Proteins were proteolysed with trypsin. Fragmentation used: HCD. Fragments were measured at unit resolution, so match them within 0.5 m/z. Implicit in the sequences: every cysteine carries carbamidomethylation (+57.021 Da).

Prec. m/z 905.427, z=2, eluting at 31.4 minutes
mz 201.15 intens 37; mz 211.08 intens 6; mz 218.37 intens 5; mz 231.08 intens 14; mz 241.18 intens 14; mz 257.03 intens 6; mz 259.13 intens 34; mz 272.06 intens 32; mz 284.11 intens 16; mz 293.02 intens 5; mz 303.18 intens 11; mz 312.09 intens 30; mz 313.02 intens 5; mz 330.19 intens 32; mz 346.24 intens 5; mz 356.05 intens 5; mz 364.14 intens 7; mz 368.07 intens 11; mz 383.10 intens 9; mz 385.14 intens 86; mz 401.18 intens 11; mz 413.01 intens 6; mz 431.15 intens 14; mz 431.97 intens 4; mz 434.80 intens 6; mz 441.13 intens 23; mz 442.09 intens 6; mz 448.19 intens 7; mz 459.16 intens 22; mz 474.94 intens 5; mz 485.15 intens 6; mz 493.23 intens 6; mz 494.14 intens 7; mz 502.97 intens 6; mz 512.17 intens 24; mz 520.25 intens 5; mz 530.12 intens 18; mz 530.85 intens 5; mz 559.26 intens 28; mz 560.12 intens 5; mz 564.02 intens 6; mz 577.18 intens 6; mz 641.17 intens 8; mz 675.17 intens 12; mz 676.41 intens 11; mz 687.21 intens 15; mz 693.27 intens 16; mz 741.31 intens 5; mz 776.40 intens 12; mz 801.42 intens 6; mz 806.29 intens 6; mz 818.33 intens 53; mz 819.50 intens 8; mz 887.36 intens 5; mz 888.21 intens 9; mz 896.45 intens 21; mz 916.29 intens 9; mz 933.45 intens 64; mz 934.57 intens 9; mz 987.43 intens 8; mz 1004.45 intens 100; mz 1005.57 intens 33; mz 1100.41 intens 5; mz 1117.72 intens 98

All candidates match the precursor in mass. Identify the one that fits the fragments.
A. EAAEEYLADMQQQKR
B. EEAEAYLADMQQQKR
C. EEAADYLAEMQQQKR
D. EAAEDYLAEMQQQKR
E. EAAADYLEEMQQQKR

Candidate B. The counts of b and y ions that match are 16 for A, 19 for B, 10 for C, 8 for D and 8 for E.

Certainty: 0.99
Peak assignments: 303.18 is y2, 559.26 is y4, 687.21 is y5, 818.33 is y6, 933.45 is y7, 1004.45 is y8, 502.97 is y8^2, 1117.72 is y9, 776.40 is y13^2, 259.13 is b2, 330.19 is b3, 459.16 is b4, 530.12 is b5, 693.27 is b6, 806.29 is b7, 801.42 is y6-NH3, 987.43 is y8-NH3, 241.18 is b2-H2O, 312.09 is b3-H2O, 441.13 is b4-H2O, 512.17 is b5-H2O, 675.17 is b6-H2O, 231.08 is a2, 431.15 is y3 or a4, 896.45 is parent-H2O^2, 442.09 is b4-H2O isotope, 560.12 is y4 isotope, 819.50 is y6 isotope, 934.57 is y7 isotope, 1005.57 is y8 isotope